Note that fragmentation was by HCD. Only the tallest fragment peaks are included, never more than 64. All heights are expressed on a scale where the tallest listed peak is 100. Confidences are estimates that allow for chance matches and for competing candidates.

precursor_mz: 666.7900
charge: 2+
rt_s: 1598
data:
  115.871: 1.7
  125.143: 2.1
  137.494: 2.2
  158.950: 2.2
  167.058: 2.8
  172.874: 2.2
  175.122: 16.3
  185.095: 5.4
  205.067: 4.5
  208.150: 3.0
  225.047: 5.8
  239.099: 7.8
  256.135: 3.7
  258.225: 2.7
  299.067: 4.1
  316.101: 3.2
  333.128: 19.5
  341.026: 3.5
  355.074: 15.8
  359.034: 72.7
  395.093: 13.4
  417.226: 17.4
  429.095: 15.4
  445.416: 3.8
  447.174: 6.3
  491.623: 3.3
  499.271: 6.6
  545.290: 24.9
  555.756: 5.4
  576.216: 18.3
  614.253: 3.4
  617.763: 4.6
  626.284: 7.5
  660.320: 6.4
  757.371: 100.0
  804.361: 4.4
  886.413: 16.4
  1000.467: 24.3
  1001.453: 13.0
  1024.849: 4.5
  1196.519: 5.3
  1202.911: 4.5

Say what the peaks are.
  175.122 y1
  417.226 y4
  545.290 y5
  660.320 y6
  757.371 y7
  886.413 y8
  1000.467 y9
  205.067 b2
  333.128 b3
  447.174 b4
  576.216 b5
  555.756 y10-H2O++
  316.101 b3-NH3

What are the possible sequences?
M(+15.99)GQNEPDQGGQR (prob. 99%)

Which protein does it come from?
3-hydroxyacyl-CoA dehydrogenase type-2 (HSD17B10, Q99714), residues 136 to 147.